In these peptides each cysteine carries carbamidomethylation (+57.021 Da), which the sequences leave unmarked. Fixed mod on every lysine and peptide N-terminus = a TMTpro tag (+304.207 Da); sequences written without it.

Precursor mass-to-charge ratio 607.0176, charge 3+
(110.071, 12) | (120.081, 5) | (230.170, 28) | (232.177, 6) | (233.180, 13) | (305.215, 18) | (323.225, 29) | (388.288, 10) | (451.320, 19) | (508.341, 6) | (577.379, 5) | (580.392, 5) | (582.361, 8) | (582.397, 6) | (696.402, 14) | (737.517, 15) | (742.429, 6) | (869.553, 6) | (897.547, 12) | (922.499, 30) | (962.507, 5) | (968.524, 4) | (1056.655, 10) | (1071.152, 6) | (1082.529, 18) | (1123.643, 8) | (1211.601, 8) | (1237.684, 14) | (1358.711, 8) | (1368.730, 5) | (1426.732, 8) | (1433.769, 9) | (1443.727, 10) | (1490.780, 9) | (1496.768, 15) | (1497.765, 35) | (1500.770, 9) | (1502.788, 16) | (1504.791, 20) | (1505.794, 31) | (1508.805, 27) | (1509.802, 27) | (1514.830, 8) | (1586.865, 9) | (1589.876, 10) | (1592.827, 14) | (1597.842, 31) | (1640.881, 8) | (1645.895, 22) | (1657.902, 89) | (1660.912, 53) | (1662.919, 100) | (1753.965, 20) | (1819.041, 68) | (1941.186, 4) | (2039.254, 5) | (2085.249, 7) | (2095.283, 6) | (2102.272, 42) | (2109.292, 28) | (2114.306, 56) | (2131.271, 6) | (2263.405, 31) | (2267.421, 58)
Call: KCPENMK (0.90)
Formula: C60[13C]21H138N14[15N]6O21S2; Theoretical neutral mass: 1818.0313 Da; Error: -0.2 ppm; Explained intensity: 19%; Taxon: Rattus norvegicus; Measured neutral mass: 1818.031 Da
Peak annotations: 305.22 intact tag, 451.32 y1, 582.36 y2, 696.40 y3, 737.52 b1, 869.55 a2, 897.55 b2, 922.50 y5, 1082.53 y6, 1123.64 b4, 1237.68 b5, 1368.73 b6, 1819.04 precursor

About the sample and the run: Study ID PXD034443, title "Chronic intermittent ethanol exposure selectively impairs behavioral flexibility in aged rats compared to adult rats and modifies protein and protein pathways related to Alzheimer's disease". Biological source: Rattus norvegicus. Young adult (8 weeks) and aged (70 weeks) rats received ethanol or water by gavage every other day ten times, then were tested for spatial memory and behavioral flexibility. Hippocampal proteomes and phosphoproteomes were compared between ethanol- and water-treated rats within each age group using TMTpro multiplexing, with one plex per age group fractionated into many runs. The sample: material: hippocampus; time: young adult (8 weeks old at start); tmt mix: ethanol gavage and water gavage rats; fraction: 11. Enzyme used for proteolysis: trypsin. Source instrument: Q Exactive HF.